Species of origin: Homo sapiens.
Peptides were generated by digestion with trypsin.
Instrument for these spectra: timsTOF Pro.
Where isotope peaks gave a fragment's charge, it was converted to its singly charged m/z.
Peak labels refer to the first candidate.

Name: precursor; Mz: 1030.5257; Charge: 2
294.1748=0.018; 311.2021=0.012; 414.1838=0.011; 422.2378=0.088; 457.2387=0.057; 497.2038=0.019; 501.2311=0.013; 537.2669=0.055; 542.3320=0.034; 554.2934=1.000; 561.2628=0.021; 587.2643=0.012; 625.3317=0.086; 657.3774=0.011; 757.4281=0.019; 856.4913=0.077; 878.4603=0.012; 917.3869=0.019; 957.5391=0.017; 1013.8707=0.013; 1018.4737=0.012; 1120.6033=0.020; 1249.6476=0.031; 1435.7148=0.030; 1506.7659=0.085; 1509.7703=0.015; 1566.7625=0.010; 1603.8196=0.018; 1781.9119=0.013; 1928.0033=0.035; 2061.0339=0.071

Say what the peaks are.
y(4) (457.2387), y(5) +P (554.2934), y(6) +A (625.3317), b(5) (542.3320), b(7) +NT (757.4281), b(8) +V (856.4913), b(9) +T (957.5391), b(10) +Y (1120.6033), b(11) +E (1249.6476), b(12) +W (1435.7148), b(13) +A (1506.7659), b(14) +P (1603.8196), b(17) +PVQ (1928.0033), y(5)-NH3 (537.2669), b(16)-H2O (1781.9119), internal-PPVQ (422.2378)

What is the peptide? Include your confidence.
KNVSINTVTYEWAPPVQN [very high]

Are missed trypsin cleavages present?
The count is 1, after K1.

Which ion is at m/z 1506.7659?
The signal at m/z 1506.7659 is annotated b(13): the first 13 residues (KNVSINTVTYEWA), charge 1+.

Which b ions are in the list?
b5, b7, b8, b9, b10, b11, b12, b13, b14 and b17.